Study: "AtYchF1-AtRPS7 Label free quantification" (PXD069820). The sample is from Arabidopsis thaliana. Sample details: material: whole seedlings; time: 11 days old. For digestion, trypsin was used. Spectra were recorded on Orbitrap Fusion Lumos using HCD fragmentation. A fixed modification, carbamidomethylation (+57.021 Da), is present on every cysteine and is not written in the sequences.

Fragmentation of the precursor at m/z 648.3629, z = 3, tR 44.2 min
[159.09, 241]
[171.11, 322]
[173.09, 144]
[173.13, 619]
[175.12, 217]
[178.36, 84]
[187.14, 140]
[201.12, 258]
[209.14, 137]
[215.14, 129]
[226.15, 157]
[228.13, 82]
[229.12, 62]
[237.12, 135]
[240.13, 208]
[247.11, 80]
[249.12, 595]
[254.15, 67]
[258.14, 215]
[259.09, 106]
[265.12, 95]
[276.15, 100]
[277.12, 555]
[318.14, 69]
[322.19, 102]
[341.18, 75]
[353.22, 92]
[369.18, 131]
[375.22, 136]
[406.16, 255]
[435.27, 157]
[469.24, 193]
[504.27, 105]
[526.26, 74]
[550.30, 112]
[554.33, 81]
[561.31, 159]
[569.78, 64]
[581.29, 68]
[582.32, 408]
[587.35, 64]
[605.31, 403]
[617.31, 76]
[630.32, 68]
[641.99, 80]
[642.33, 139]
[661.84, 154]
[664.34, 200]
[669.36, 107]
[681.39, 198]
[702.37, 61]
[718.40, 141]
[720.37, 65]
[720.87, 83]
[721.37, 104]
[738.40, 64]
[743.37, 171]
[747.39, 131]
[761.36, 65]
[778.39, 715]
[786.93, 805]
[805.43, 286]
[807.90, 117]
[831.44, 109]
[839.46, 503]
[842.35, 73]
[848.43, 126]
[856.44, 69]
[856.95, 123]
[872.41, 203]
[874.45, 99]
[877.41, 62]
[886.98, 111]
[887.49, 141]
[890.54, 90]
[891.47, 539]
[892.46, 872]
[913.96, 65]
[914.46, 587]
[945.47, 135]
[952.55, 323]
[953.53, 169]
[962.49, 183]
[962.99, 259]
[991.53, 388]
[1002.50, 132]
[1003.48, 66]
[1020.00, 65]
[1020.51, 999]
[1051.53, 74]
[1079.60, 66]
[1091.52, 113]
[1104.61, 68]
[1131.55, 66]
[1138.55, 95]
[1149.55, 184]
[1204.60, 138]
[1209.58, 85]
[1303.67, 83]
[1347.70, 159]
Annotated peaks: 171.11 (b2), 240.13 (b3-H2O), 258.14 (b3), 276.15 (y2), 341.18 (int. PKD), 353.22 (b4-H2O), 375.22 (y3), 469.24 (int. PKDQ), 504.27 (y4), 561.31 (b11-NH3 2+), 582.32 (int. PKDQI), 605.31 (y5), 681.39 (int. PKDQIV), 718.40 (y6), 738.40 (y13 2+), 786.93 (y14 2+), 805.43 (y7), 839.46 (b8), 874.45 (y8-H2O), 886.98 (y16 2+), 887.49 (y16 2+ M+1), 892.46 (y8), 952.55 (b9), 991.53 (y9), 1104.61 (y10), 1347.70 (y12)
Plausible peptides:
#1 AVSIPKDQIVSSLTEVEK: 99%
Chemical formula: C85H147N21O30 | Theoretical neutral mass: 1942.0623 Da | Precursor error: +2.4 ppm | Matched intensity: 35% | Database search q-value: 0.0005 | Precursor neutral mass: 1942.067 Da | Cleavage: one end was not made by the enzyme | Order not shown by the fragments: A1-V2, D7-Q8, E17-K18